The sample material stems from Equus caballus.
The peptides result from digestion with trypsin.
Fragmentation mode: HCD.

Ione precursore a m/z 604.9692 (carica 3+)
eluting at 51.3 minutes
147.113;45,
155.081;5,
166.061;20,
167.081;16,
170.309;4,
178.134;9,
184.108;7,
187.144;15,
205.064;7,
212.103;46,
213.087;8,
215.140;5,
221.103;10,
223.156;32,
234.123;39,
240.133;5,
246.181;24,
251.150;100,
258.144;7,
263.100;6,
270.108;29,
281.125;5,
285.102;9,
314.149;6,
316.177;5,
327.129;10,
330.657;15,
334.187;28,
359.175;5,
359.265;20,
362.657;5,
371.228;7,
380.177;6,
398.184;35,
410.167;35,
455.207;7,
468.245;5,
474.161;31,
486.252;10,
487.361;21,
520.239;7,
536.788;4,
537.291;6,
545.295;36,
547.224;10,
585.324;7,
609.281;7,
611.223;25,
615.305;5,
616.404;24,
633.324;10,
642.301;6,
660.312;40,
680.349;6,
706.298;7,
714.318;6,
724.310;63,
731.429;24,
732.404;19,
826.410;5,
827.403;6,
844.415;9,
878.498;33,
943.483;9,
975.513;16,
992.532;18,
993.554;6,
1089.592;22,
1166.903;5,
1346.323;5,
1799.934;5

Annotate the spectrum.
147.113,y1
155.081,int. GP
184.108,int. PN-28
205.064,int. M(ox)G
212.103,int. PN
213.087,int. DP
223.156,a2
240.133,int. EK-18
246.181,y2
251.150,b2
258.144,int. EK
263.100,int. FD
270.108,int. PGD
285.102,int. HM(ox)
327.129,int. DPN
334.187,b3-64
359.265,y3
362.657,b7^2
371.228,int. EKL
380.177,b3-18
398.184,b3
455.207,b4
486.252,int. DEKL
487.361,y4
520.239,int. FDEK
536.788,y9-17^2
537.291,y9-17^2 isotope
545.295,y9^2
609.281,b6
616.404,y5
660.312,b7-64
706.298,b7-18
724.310,b7
731.429,y6
878.498,y7
975.513,y8-17
992.532,y8
1089.592,y9

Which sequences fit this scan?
{"LHM(ox)GPGDPNFDEKLVK": "firm, 99%"}

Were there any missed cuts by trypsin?
1, after K13.

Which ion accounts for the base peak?
m/z 251.150 corresponds to b2, i.e. the first 2 residues (LH), charge 1+.

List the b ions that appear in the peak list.
b2, b3, b4, b6 and b7.

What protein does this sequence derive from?
Uterocalin (Q28388), residues 19 to 34 (other genes whose proteins hold it: 3).